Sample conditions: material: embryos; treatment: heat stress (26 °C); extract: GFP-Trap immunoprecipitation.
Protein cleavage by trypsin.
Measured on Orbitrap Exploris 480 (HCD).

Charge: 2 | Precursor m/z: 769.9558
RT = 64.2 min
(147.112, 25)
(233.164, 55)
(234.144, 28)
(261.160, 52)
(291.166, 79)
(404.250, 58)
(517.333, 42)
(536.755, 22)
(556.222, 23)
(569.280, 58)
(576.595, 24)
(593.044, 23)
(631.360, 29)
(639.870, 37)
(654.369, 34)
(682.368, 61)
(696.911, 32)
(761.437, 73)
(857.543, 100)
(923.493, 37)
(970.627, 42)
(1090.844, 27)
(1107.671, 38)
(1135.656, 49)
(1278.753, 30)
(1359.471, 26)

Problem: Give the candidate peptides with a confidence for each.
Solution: FLGNHIIQVLLGSK
Confidence: almost certain
Next best: none close

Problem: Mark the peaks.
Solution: [(147.112, "y1"), (234.144, "y2"), (291.166, "y3"), (404.250, "y4"), (517.333, "y5"), (857.543, "y8"), (970.627, "y9"), (1107.671, "y10"), (1278.753, "y12"), (639.870, "y12(2+)"), (261.160, "b2"), (569.280, "b5"), (682.368, "b6"), (923.493, "b8"), (1135.656, "b10"), (696.911, "b13(2+)"), (631.360, "y12-NH3(2+)"), (233.164, "a2"), (654.369, "a6"), (761.437, "parent-NH3(2+)")]

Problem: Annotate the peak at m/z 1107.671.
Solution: Identity of m/z 1107.671: y10 - the last 10 residues (HIIQVLLGSK), charge 1+.